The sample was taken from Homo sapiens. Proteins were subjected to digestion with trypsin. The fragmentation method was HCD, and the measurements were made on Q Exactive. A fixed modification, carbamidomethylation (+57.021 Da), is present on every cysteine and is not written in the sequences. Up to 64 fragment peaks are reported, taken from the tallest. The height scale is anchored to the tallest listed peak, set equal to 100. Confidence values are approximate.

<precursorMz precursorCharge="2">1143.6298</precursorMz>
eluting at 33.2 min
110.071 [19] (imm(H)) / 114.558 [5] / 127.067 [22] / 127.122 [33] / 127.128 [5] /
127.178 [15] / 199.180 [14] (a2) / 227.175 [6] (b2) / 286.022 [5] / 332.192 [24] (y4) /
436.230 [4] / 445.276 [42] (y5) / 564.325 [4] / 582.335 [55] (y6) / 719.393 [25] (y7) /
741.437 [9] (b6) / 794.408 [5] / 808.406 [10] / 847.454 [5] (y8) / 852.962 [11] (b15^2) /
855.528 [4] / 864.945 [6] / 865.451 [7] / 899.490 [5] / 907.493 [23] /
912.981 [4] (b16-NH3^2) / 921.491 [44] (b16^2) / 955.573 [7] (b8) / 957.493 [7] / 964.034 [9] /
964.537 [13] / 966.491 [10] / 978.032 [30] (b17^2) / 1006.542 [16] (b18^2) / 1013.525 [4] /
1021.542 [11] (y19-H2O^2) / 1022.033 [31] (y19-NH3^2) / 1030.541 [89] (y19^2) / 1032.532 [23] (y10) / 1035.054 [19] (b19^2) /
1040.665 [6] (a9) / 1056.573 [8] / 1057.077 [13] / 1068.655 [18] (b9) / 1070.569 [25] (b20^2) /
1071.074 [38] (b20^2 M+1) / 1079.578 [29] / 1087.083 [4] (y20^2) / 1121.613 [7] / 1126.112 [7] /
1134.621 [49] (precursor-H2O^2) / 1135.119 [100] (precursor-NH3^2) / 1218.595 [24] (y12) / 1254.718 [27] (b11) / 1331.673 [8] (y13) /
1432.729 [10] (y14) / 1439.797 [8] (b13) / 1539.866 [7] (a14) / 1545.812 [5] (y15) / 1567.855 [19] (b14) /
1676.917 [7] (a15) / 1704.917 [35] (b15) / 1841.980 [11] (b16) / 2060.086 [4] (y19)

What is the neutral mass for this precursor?
Neutral mass = 2 × (m/z − 1.00728) = 2285.245 Da.

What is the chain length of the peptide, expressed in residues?
Length: 21 residues.

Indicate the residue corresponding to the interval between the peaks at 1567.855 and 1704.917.
The distance between the peaks is 137.062, which fits the residue mass of histidine (H), 137.059.

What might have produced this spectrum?
1. IIPFNRLTIGEGQQHHLGGAK (secure)

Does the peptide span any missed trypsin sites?
No cut occurred after R6, so the count is 1.

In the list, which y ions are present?
y4, y5, y6, y7, y8, y10, y12, y13, y14, y15, y19 and y20.